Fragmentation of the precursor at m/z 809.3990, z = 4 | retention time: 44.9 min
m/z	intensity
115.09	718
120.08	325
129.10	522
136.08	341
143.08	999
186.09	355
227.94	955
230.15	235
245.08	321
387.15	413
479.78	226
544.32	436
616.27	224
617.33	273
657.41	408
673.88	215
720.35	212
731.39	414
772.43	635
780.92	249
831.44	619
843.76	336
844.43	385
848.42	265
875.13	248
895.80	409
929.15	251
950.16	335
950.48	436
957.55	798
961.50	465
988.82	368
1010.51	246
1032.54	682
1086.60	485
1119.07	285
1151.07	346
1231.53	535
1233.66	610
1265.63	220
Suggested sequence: AAEDYGVTKTDM(ox)FQTVDLFEGKDLAAVQR
ID confidence: 99%
Mods: oxidation on M12 | Backbone bonds with an ion: 14 of 28 | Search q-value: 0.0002 | Protein's organism: Heterocephalus glaber | Measured neutral mass: 3233.567 Da | Order not fixed by the main ion series: E3-D4, G6-V7, T8-Q14, G21-K22, A25-R29
Ions assigned:
115.09: a2
120.08: imm. F
136.08: imm. Y
143.08: b2
230.15: TK internal
245.08: ED internal
387.15: b4
544.32: y5
617.33: y11^2
657.41: y6
673.88: y12^2
731.39: y13^2
772.43: y7
780.92: y14^2
831.44: y15^2
843.76: y22^3
895.80: y24^3
950.16: y25^3
957.55: y9
1086.60: y10
1233.66: y11

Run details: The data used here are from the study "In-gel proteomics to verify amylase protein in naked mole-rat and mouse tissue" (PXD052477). The study's record names Mus musculus and Heterocephalus glaber. The sample: extract: in-gel tryptic digest. Protein digestion was performed with trypsin. Acquisition: HCD on Orbitrap Exploris 480.